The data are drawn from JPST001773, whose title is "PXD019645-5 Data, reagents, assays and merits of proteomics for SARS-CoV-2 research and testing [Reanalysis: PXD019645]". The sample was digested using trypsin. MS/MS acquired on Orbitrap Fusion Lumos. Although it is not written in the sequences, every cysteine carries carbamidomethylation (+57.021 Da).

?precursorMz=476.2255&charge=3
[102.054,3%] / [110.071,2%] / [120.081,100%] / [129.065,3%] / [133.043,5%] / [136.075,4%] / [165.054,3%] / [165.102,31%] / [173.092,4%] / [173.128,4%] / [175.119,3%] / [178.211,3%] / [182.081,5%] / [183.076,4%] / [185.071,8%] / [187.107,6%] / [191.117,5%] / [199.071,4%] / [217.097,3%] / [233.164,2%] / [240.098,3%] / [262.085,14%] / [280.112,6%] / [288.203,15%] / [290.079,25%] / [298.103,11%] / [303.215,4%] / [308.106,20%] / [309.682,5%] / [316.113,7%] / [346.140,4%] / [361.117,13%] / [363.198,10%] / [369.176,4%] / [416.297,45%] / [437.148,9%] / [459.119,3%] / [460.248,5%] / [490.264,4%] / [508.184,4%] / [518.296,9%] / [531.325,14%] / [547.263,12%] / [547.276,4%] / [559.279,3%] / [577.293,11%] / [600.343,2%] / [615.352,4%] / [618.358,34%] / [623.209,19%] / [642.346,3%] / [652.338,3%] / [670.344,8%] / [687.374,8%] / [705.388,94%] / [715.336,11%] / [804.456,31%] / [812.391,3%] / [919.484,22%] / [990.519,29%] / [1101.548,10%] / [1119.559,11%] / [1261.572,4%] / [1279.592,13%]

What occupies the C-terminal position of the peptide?
K, that is, lysine.

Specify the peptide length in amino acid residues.
Peptide length = 12 residues.

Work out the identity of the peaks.
303.22 y(2)+ | 416.30 y(3)+ | 531.33 y(4)+ | 618.36 y(5)+ | 309.68 y(5)++ | 705.39 y(6)+ | 804.46 y(7)+ | 919.48 y(8)+ | 460.25 y(8)++ | 990.52 y(9)+ | 1119.56 y(10)+ | 1279.59 y(11)+ | 308.11 b(2)+ | 437.15 b(3)+ | 508.18 b(4)+ | 623.21 b(5)+ | 600.34 y(5)-H2O+ | 687.37 y(6)-H2O+ | 1101.55 y(10)-H2O+ | 1261.57 y(11)-H2O+ | 280.11 a(2)+ | 187.11 int. VS | 262.09 int. CE-CO | 290.08 int. CE | 298.10 int. EAD-H2O | 316.11 int. EAD | 361.12 int. CEA | 102.05 imm(E) | 120.08 imm(F) | 133.04 imm(C(cam))

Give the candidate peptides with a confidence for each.
FCEADVSSDLRK
Estimated confidence: very strong, 99%
Next best: none close